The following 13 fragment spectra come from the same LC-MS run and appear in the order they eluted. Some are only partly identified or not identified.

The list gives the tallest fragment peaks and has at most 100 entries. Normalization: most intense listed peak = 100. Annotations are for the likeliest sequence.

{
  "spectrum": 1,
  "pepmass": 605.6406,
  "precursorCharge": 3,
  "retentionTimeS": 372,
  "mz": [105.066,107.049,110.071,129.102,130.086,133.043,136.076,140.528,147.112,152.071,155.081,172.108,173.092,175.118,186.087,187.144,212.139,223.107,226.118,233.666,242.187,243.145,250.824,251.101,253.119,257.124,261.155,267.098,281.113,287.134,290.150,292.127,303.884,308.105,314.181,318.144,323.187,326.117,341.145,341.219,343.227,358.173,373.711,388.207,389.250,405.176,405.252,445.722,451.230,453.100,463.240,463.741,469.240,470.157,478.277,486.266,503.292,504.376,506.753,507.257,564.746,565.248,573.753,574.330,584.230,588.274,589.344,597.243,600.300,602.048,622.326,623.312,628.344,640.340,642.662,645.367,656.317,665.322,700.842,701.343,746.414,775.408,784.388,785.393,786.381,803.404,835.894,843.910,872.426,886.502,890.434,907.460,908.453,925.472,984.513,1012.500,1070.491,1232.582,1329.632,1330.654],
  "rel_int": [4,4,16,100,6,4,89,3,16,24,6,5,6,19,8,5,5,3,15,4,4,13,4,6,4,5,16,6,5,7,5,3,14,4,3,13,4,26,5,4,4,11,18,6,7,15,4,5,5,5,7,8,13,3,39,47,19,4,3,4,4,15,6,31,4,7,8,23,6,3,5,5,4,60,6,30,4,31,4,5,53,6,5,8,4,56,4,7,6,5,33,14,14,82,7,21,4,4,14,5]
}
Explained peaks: none made
Candidate: unassigned

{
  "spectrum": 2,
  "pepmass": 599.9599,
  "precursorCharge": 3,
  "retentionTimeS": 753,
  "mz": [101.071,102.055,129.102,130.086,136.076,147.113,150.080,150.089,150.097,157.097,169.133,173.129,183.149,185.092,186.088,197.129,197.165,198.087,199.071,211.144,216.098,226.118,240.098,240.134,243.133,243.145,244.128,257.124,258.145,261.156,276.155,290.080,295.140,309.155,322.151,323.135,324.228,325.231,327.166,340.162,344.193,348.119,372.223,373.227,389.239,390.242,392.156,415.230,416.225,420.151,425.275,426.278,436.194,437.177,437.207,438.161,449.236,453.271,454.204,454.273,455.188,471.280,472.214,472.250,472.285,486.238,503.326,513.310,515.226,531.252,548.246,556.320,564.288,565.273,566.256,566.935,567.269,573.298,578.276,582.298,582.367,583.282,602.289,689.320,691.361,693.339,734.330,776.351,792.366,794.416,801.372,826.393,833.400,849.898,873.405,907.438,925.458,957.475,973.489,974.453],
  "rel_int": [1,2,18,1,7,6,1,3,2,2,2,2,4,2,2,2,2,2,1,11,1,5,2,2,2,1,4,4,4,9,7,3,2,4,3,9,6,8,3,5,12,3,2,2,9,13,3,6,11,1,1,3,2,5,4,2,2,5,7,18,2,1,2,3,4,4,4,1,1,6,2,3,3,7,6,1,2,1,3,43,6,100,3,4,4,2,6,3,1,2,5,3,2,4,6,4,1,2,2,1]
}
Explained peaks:
y4 416.225
y5 531.252
y6 602.289
y7 689.320
y8 776.351
y9 873.405
y9++ 437.207
y10 974.453
y14++ 693.339
y16++ 801.372
y17++ 849.898
y17+++ 566.935
b2 197.129
b9 925.458
y5-H2O++ 257.124
y16-H2O++ 792.366
a2 169.133
E immonium 102.055
y17+++ M+1 567.269
Candidate: VPSEGPKETPSSAN[+0.9840]GPSR (very likely, 90%)

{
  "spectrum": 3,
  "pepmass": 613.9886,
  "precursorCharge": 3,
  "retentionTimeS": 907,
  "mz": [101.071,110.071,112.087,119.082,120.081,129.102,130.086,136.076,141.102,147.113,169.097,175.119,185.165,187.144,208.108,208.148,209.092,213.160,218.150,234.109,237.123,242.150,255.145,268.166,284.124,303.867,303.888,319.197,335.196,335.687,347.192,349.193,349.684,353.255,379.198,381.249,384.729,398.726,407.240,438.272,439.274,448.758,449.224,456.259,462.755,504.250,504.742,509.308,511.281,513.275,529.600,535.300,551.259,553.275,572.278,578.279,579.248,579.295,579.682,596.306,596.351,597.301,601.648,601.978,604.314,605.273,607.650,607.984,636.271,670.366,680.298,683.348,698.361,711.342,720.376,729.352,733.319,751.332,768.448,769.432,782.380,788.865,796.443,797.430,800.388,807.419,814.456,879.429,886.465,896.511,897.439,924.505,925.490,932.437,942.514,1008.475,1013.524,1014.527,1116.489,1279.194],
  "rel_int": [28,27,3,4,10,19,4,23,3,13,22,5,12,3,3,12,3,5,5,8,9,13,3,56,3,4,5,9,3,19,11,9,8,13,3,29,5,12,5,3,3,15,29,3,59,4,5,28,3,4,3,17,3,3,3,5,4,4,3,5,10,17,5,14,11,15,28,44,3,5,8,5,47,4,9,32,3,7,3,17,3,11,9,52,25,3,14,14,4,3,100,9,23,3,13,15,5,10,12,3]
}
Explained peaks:
y1 147.113
y2 218.150
y3 319.197
y4 456.259
y5 513.275
y7 729.352
y8 800.388
y9 897.439
y9++ 449.224
y15++ 807.419
b7 814.456
b8 942.514
y1-H2O 129.102
y1-NH3 130.086
y6-NH3 597.301
y7-H2O 711.342
y8-H2O 782.380
y9-H2O 879.429
y10-NH3 1008.475
y10-H2O++ 504.250
y10-NH3++ 504.742
b2-H2O 208.108
b2-NH3 209.092
b5-NH3 535.300
b6-NH3 698.361
b6-H2O++ 349.193
b6-NH3++ 349.684
b7-H2O 796.443
b7-NH3 797.430
b7-H2O++ 398.726
b8-H2O 924.505
b8-NH3 925.490
b8-H2O++ 462.755
b9-H2O++ 511.281
b11-H2O++ 604.314
b13-H2O++ 683.348
a1 101.071
prec-H2O+++ 607.650
prec-NH3+++ 607.984
int(PA-CO) 141.102
int(PA) 169.097
int(PAD) 284.124
int(PADTGH) 579.248
H immonium 110.071
R-NH3 immonium 112.087
Y immonium 136.076
Candidate: QPIRGYVQPADTGHTAK at M+1 (near certain, 98%)

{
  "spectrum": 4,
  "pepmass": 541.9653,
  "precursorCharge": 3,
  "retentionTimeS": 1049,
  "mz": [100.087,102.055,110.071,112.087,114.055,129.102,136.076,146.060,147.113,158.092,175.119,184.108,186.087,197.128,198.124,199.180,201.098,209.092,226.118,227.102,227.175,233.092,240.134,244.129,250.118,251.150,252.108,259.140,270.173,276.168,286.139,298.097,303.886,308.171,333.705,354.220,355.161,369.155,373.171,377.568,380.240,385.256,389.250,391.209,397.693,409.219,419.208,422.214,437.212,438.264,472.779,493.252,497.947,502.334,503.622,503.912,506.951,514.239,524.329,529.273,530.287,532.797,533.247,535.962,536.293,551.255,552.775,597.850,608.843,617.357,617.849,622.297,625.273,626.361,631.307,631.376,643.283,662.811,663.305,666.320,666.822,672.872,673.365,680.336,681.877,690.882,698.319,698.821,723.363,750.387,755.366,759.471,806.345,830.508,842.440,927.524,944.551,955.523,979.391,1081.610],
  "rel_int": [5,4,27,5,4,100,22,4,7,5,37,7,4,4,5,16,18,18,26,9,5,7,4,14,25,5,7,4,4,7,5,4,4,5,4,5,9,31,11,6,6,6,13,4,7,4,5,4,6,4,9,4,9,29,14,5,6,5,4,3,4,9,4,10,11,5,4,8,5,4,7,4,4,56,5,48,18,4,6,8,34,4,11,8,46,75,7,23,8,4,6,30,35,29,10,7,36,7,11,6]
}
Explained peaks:
y1 175.119
y2 276.168
y3 389.250
y4 502.334
y5 631.376
y6 759.471
y6++ 380.240
y7 830.508
y8 944.551
y8++ 472.779
y9 1081.610
y10++ 597.850
y11++ 626.361
y12++ 690.882
y13+++ 503.622
b2 244.129
b3 373.171
b6 680.336
b7++ 397.693
y1-NH3 158.092
y2-NH3 259.140
y8-NH3 927.524
y9-NH3++ 532.797
y11-H2O++ 617.357
y11-NH3++ 617.849
y12-H2O++ 681.877
b2-H2O 226.118
b2-NH3 227.102
b2-NH3++ 114.055
b3-H2O 355.161
b6-NH3 663.305
b10-H2O++ 552.775
prec-H2O+++ 535.962
prec-NH3+++ 536.293
int(NA) 186.087
int(IL-CO) 199.180
int(IL) 227.175
int(LH) 251.150
int(HN) 252.108
int(GLH) 308.171
int(GLHN) 422.214
int(EGLH) 437.212
E immonium 102.055
H immonium 110.071
R-NH3 immonium 112.087
Candidate: N[+0.9840]KEGLHNAKEILTR (near certain, 98%)

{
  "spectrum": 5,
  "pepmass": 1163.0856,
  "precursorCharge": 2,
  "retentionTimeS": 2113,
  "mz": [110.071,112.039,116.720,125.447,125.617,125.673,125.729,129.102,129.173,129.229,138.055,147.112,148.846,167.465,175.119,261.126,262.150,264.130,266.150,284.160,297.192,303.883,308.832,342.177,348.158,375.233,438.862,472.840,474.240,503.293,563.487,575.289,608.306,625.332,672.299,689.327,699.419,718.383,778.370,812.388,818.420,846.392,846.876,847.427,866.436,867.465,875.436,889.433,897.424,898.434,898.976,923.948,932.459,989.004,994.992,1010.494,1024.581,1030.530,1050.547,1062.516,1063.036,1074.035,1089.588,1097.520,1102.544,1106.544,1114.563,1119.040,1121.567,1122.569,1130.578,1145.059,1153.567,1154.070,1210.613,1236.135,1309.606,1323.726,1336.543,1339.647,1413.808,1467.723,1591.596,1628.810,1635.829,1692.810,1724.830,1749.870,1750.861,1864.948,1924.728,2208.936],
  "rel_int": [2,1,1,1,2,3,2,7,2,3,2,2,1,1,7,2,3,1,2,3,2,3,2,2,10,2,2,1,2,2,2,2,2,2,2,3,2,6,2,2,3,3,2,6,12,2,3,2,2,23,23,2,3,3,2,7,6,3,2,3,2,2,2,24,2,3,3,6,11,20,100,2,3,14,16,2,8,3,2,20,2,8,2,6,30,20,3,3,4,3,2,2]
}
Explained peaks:
y1 175.119
y2 262.150
y3 375.233
y4 503.293
y6 718.383
y7 847.427
y8 1010.494
y9 1097.520
y10 1210.613
y11 1339.647
y14 1635.829
y14++ 818.420
y15 1749.870
y15++ 875.436
y16++ 932.459
y17++ 989.004
y18++ 1062.516
b3 348.158
b5 575.289
b6 689.327
b10 1114.563
y15-H2O++ 866.436
y16-NH3++ 923.948
b3-CH4SO 284.160
b6-CH4SO 625.332
b6-NH3 672.299
prec-CH4SO++ 1130.578
prec-H2O++ 1153.567
prec-NH3++ 1154.070
int(PAK) 297.192
int(INN) 342.177
y15 M+1 1750.861
Candidate: ISM[+15.9949]INNPAKEISYENTQISR at M+1 (near certain, 99%)

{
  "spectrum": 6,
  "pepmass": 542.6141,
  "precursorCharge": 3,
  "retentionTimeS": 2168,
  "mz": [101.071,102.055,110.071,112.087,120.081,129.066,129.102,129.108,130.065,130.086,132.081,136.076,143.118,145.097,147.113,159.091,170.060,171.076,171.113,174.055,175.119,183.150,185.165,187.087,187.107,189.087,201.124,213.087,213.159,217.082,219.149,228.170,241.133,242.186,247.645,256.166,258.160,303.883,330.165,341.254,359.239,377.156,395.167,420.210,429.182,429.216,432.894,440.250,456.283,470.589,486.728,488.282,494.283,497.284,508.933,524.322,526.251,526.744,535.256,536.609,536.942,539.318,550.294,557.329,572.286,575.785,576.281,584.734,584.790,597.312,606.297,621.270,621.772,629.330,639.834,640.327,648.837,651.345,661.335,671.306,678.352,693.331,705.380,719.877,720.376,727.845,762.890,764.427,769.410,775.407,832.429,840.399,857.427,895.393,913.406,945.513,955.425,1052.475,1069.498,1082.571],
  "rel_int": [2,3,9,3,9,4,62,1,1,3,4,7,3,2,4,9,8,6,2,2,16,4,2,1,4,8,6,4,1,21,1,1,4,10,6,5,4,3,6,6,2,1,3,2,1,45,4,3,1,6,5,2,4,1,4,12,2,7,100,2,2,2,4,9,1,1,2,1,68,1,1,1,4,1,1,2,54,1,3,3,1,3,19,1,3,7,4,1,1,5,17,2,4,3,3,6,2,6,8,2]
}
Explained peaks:
y1 175.119
y7 857.427
y7++ 429.216
y8++ 486.728
y9 1069.498
y9++ 535.256
y13++ 762.890
y13+++ 508.933
b2 201.124
b5 557.329
b7 769.410
y7-NH3 840.399
y7-H2O++ 420.210
y8-NH3 955.425
y9-NH3 1052.475
y9-H2O++ 526.251
y9-NH3++ 526.744
b5-H2O 539.318
prec-H2O+++ 536.609
prec-NH3+++ 536.942
int(VDLK) 456.283
R-NH3 immonium 112.087
Y immonium 136.076
W immonium 159.091
Candidate: TVDLKPDW[+3.9949]GKGYSR (toss-up, 40%); or something else (toss-up, 60%)

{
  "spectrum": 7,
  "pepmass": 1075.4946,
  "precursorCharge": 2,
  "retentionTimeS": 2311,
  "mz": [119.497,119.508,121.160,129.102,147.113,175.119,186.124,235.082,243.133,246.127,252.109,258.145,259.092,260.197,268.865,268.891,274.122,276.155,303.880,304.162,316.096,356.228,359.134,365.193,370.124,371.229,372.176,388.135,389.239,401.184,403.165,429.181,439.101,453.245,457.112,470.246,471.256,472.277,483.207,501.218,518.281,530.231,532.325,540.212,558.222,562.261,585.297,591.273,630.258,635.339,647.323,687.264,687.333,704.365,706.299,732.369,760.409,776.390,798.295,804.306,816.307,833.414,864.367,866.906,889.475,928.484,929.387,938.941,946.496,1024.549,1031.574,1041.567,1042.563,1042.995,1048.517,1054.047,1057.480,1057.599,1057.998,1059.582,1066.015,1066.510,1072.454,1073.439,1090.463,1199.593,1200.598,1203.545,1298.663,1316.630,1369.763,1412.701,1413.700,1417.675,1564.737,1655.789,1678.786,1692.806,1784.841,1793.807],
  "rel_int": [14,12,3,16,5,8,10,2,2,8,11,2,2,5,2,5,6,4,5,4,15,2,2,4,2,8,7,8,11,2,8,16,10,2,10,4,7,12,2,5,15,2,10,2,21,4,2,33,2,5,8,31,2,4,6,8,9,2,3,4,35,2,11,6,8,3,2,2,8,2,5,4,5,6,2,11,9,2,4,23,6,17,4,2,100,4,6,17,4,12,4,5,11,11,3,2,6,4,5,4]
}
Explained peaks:
y1 147.113
y2 276.155
y4 472.277
y5 635.339
y10 1199.593
y11 1298.663
y13 1412.701
b2 274.122
b3 403.165
y1-H2O 129.102
y2-H2O 258.145
a2 246.127
y10 M+1 1200.598
y13 M+1 1413.700
Candidate: C[+57.0215]IEWM[+15.9949]GGVGYTKDYPVEK at M+2 (likely, 80%); or C[+57.0215]IEW[+15.9949]MGGVGYTKDYPVEK at M+2 (long shot, 10%)
The doubt is over which residue is modified.

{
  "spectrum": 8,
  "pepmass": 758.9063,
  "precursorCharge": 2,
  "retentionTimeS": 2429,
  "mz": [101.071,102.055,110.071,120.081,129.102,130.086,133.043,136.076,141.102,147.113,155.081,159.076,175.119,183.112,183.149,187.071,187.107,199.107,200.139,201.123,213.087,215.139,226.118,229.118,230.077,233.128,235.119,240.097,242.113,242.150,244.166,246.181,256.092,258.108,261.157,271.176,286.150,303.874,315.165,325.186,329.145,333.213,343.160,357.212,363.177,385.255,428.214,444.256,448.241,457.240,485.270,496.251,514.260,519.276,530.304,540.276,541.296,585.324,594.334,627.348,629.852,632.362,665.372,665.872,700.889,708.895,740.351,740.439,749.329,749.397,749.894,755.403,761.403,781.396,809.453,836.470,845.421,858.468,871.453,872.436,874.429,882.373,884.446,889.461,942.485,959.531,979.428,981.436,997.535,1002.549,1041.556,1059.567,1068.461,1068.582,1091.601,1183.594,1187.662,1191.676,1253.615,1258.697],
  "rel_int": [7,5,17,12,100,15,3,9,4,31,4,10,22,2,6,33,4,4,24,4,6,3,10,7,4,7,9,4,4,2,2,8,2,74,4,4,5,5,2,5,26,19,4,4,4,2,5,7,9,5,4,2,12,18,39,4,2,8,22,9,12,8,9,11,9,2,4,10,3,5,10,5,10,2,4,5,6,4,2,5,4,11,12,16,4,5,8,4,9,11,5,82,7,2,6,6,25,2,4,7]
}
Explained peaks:
y1 147.113
y2 246.181
y3 333.213
y4 448.241
y5 519.276
y6 632.362
y7 761.403
y8 889.461
y9 1002.549
y10 1059.567
y11 1187.662
y11++ 594.334
y12 1258.697
y12++ 629.852
y13++ 665.372
y14++ 700.889
b2 187.071
b3 258.108
b4 329.145
b5 457.240
b6 514.260
b7 627.348
b8 755.403
b9 884.446
b10 997.535
b12 1183.594
y1-H2O 129.102
y1-NH3 130.086
y8-H2O 871.453
y8-NH3 872.436
y10-H2O 1041.556
y11-H2O++ 585.324
b3-H2O 240.097
b6-H2O 496.251
a2 159.076
prec-H2O++ 749.397
prec-NH3++ 749.894
int(SV) 187.107
int(AK) 200.139
int(IQ) 242.150
int(AAK) 271.176
int(GIQE) 428.214
Q immonium 101.071
E immonium 102.055
y13++ M+1 665.872
Candidate: DAAAKGIQEIADSVK at M+1 (near certain, 99%)

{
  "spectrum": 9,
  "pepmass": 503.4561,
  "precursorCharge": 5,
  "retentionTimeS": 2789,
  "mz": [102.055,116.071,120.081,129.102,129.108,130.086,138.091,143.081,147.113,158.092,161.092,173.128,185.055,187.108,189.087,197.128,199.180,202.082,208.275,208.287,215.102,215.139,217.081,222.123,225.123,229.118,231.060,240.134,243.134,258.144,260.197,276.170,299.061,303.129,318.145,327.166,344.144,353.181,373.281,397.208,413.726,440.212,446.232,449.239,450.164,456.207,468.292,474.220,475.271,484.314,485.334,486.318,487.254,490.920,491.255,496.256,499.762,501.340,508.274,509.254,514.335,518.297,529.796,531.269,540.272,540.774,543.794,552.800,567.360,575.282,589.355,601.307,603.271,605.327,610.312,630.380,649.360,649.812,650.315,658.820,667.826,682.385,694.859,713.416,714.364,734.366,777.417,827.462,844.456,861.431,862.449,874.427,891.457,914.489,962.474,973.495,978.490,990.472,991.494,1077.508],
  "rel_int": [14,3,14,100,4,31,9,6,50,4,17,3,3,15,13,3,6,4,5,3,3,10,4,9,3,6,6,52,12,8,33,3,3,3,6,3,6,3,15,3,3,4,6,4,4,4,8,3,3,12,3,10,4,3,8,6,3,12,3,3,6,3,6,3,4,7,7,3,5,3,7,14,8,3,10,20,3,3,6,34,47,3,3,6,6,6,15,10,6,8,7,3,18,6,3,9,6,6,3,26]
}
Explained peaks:
y1 147.113
y2 260.197
y3 373.281
y4 501.340
y5 630.380
y6 777.417
y7 891.457
y7++ 446.232
y8 978.490
y9++ 540.272
b2 258.144
b4 474.220
b8++ 496.256
b9++ 552.800
b10++ 610.312
b11++ 667.826
y1-H2O 129.102
y1-NH3 130.086
y4-NH3 484.314
y6-CH4SO 713.416
y7-CH4SO 827.462
y7-NH3 874.427
y8-CH4SO 914.489
y9-CH4SO++ 508.274
y9-H2O++ 531.269
b2-H2O 240.134
b3-H2O 327.166
b4-H2O 456.207
b5-H2O 603.271
b7-H2O 844.456
b8-H2O 973.495
b8-H2O++ 487.254
b9-H2O++ 543.794
b10-H2O++ 601.307
b11-H2O++ 658.820
a1 102.055
int(TS-CO) 161.092
int(DV-CO) 187.108
int(TS) 189.087
int(SN) 202.082
int(DV) 215.102
int(LE-CO) 215.139
int(SE) 217.081
int(LE-H2O) 225.123
int(LD) 229.118
int(DD) 231.060
int(LE) 243.134
int(FK) 276.170
int(TSN) 303.129
int(LDD) 344.144
int(TSNM[+15.9949]) 450.164
int(EFKL) 518.297
F immonium 120.081
y9++ M+1 540.774
Candidate: EKSEFKLELDDVTSNM[+15.9949]EQIIK at M+1 (near certain, 99%)

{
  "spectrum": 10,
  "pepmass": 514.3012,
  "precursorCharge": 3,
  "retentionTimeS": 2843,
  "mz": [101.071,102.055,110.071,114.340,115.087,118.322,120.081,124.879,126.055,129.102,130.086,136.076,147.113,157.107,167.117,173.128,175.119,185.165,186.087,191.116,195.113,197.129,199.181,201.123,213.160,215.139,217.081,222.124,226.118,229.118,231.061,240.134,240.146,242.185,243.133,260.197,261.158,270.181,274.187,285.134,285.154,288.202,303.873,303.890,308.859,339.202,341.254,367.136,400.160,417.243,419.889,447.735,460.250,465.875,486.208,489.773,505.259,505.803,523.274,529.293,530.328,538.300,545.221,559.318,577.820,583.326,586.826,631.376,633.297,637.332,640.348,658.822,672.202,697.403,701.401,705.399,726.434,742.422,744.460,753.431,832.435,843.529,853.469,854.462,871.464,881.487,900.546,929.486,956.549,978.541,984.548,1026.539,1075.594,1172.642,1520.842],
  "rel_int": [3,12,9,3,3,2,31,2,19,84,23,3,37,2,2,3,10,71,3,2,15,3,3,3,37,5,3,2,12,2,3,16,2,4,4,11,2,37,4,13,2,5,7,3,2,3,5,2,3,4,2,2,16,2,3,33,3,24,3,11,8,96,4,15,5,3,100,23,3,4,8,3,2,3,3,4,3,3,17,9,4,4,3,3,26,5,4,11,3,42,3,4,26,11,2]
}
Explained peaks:
y1 147.113
y4 640.348
y5 753.431
y6 881.487
y7 978.541
y7++ 489.773
y8 1075.594
y8++ 538.300
y9 1172.642
y9++ 586.826
b2 213.160
b3 270.181
y1-H2O 129.102
y1-NH3 130.086
a2 185.165
a3 242.185
int(PP-CO) 167.117
int(PP) 195.113
int(VP) 197.129
int(PQ) 226.118
int(IF) 261.158
int(PQI) 339.202
int(PPQIF) 583.326
int(PQIFW[+31.9898]K) 832.435
Q immonium 101.071
F immonium 120.081
Candidate: VLGVPPPQIFW[+31.9898]KK (very likely, 85%); or something else (long shot, 15%)

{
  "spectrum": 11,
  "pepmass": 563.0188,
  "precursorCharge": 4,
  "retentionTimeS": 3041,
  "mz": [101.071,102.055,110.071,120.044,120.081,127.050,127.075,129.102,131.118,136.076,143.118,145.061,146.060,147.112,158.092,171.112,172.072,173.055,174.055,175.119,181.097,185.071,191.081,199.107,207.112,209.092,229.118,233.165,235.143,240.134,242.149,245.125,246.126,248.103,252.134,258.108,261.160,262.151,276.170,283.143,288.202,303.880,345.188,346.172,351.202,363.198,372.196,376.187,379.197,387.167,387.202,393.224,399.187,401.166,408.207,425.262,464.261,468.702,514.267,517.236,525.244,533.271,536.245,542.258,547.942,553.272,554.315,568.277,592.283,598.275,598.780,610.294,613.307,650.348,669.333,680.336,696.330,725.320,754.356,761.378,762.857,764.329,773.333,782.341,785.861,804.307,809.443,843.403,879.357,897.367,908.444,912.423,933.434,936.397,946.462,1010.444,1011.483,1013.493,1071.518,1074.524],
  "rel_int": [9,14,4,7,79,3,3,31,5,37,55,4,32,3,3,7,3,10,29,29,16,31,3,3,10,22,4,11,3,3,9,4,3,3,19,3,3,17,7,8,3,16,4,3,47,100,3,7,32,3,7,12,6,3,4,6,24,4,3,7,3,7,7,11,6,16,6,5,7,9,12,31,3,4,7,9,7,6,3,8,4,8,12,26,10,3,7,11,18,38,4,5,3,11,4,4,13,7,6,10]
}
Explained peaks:
y1 175.119
y5 613.307
y6 773.333
y6++ 387.167
y7 936.397
y7++ 468.702
y8++ 525.244
y13+++ 542.258
b8 1013.493
b15++ 933.434
y1-NH3 158.092
b2-NH3 240.134
b2-H2O++ 120.081
b6-NH3 754.356
a1 101.071
E immonium 102.055
H immonium 110.071
Y immonium 136.076
Candidate: QKGYFFIEGELYC[+57.0215]ETHAR at M+1 (likely, 70%); or something else (long shot, 30%)

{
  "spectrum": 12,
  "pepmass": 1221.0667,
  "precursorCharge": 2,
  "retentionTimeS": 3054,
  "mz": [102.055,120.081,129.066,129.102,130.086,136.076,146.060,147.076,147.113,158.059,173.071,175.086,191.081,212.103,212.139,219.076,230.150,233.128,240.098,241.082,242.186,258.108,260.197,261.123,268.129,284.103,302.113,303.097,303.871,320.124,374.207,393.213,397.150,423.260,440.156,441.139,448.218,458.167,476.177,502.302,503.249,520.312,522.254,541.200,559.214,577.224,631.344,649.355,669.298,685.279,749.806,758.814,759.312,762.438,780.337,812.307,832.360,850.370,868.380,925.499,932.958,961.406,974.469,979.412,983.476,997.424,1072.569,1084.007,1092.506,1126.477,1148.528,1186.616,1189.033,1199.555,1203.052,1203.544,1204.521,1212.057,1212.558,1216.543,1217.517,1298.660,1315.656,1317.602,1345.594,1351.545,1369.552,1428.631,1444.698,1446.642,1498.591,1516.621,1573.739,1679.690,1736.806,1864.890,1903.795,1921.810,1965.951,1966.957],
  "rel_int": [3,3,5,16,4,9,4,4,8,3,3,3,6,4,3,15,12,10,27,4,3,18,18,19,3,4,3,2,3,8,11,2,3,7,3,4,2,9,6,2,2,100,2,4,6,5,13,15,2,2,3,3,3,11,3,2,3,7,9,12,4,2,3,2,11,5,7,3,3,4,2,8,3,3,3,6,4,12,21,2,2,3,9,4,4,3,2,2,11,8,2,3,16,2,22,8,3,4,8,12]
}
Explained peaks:
y1 147.113
y2 260.197
y3 423.260
y4 520.312
y5 649.355
y6 762.438
y7 925.499
y8 1072.569
y9 1186.616
y10 1315.656
y11 1444.698
y12 1573.739
y13 1736.806
y14 1864.890
y14++ 932.958
y15 1965.951
y15++ 983.476
y16++ 1092.506
b2 258.108
b3 476.177
b4 577.224
b6 868.380
b7 997.424
b8 1126.477
b10 1369.552
b10++ 685.279
b11 1516.621
b11++ 758.814
b12 1679.690
b14 1921.810
b14++ 961.406
y1-H2O 129.102
y1-NH3 130.086
y2-H2O 242.186
y4-H2O 502.302
y5-H2O 631.344
y15-H2O++ 974.469
y16-NH3++ 1084.007
b2-H2O 240.098
b2-NH3 241.082
b3-H2O 458.167
b4-H2O 559.214
b6-H2O 850.370
b7-H2O 979.412
b10-H2O 1351.545
b11-H2O++ 749.806
b14-H2O 1903.795
a1 102.055
prec-H2O++ 1212.057
prec-NH3++ 1212.558
int(TK-H2O) 212.139
int(TK) 230.150
int(PY-CO) 233.128
int(PY) 261.123
int(W[+31.9898]T-H2O) 302.113
int(W[+31.9898]T) 320.124
int(PYL) 374.207
int(TKY) 393.213
int(W[+31.9898]TK) 448.218
int(YLEP) 503.249
int(TKYE) 522.254
F immonium 120.081
Y immonium 136.076
b11++ M+1 759.312
y15 M+1 1966.957
Candidate: EQW[+31.9898]TKYEEENFYLEPYLK (very likely, 90%)

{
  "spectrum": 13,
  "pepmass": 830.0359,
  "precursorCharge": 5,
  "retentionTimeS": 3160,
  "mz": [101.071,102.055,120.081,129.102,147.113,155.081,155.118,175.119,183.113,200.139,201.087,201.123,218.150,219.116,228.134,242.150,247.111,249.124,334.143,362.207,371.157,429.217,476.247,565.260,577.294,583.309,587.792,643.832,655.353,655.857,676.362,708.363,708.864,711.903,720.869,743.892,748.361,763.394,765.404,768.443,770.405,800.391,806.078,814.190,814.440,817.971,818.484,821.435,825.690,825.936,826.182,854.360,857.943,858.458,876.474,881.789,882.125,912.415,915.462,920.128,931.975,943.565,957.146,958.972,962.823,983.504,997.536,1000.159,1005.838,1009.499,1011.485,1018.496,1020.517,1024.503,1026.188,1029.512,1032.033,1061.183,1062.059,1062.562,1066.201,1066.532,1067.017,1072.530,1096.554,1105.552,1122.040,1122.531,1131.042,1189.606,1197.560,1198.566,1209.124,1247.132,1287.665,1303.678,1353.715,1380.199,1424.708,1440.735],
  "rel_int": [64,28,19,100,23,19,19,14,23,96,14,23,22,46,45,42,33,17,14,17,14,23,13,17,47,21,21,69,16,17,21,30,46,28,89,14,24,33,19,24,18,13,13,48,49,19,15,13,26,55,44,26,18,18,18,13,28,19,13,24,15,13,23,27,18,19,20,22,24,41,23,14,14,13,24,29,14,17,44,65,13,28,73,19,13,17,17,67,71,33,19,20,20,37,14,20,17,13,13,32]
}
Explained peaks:
y1 175.119
y4 476.247
y5 577.294
y6 676.362
y7 763.394
y8 876.474
y11 1189.606
y12++ 643.832
y14 1440.735
y14++ 720.869
y15++ 770.405
b12++ 655.353
b13++ 711.903
b14++ 768.443
b15++ 817.971
b18++ 997.536
b19++ 1062.059
b23++ 1247.132
b24++ 1303.678
b7-NH3++ 362.207
int(PSEG) 371.157
int(PGPPTD) 565.260
int(PSEGIV) 583.309
Q immonium 101.071
E immonium 102.055
b12++ M+1 655.857
b19++ M+1 1062.562
Candidate: LKSRPSAPWTGQIIVTEEEPSEGIVPGPPTDLSVTEATR at M+1 (very likely, 90%)

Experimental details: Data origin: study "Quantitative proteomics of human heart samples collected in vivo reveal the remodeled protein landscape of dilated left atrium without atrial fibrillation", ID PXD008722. The material is from Homo sapiens. Conditions of this sample: material: right atrium biopsy; clinical group: mitral valve regurgitation; fraction: 8. The proteins underwent trypsin digestion. MS/MS on Q Exactive, fragmentation by HCD.